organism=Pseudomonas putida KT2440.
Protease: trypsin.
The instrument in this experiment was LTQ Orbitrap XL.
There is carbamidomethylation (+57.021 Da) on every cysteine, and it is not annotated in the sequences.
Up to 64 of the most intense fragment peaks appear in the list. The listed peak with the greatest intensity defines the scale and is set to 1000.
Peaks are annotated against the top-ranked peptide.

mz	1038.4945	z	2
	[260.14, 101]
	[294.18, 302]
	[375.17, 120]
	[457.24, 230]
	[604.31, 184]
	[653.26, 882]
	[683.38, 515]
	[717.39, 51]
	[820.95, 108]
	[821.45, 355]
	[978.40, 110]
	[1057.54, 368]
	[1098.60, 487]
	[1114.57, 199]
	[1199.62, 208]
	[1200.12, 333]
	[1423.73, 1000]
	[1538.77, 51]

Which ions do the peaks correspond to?
294.18: y2 +FK
457.24: y3 +Y
604.31: y4 +F
717.39: y5 +L
1098.60: y9
1423.73: y12 +PNN
1538.77: y13 +D
260.14: b2 +MK
375.17: b3 +D
653.26: b5 +YD
978.40: b8 +PNN

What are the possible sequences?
{"MKDYDPNNPGNILFYFK": "confident, 99%"}

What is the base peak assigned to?
The peak at m/z 1423.73 is the ion y12, which here means the last 12 residues (PNNPGNILFYFK), charge 1+.